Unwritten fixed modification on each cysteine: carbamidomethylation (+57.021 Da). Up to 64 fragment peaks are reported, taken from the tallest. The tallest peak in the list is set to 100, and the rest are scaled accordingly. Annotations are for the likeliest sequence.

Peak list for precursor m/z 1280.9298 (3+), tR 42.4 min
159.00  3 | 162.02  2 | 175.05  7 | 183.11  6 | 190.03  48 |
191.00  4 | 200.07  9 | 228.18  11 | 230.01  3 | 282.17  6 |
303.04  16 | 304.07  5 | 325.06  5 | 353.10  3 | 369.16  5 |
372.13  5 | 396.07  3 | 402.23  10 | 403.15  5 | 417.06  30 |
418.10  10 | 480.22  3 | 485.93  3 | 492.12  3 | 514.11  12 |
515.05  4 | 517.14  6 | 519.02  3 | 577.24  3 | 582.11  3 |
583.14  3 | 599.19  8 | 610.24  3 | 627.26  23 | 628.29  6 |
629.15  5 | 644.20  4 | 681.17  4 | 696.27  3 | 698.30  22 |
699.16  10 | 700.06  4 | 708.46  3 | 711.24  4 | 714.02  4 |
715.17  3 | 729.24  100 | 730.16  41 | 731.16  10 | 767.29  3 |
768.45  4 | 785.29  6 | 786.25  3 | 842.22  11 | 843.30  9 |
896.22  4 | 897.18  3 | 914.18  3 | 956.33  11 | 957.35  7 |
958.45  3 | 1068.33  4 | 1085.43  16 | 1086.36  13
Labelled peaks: 175.05 [y1]; 402.23 [y3]; 517.14 [y4]; 729.24 [y6]; 842.22 [y7]; 956.33 [y8]; 1085.43 [y9]; 190.03 [b1]; 417.06 [b3]; 514.11 [b4]; 627.26 [b5]; 698.30 [b6]; 785.29 [b7]; 711.24 [y6-H2O]; 610.24 [b5-NH3]; 767.29 [b7-H2O]; 162.02 [a1]; 599.19 [a5]; 303.04 [y2 or b2]; 418.10 [b3 isotope]; 515.05 [b4 isotope]; 628.29 [b5 isotope]; 699.16 [b6 isotope]; 730.16 [y6 isotope]; 786.25 [b7 isotope]; 957.35 [y8 isotope]; 1086.36 [y9 isotope]
Leading candidate: (+42.01)-M(+15.99)INPIASESEAINSATYVDNYIDSVENLPDDVQR - very likely
Modifications: acetylation on the N-terminus and oxidation on M1
Chemical formula: C163H254N42O63S
Error: -0.2 ppm
Share of listed intensity explained: 73%
Organism: Drosophila melanogaster
Residues whose order the peaks leave open: I2-N3, E8-V25, P29-D30, V32-Q33

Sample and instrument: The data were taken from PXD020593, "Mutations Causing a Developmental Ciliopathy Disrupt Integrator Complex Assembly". Organisms in this study: Drosophila melanogaster and Homo sapiens. Sample conditions: strain: S2. The protein sample was treated with trypsin for digestion. Tandem mass spectra were obtained on Orbitrap Fusion. Fragment m/z values are accurate only to about 0.5.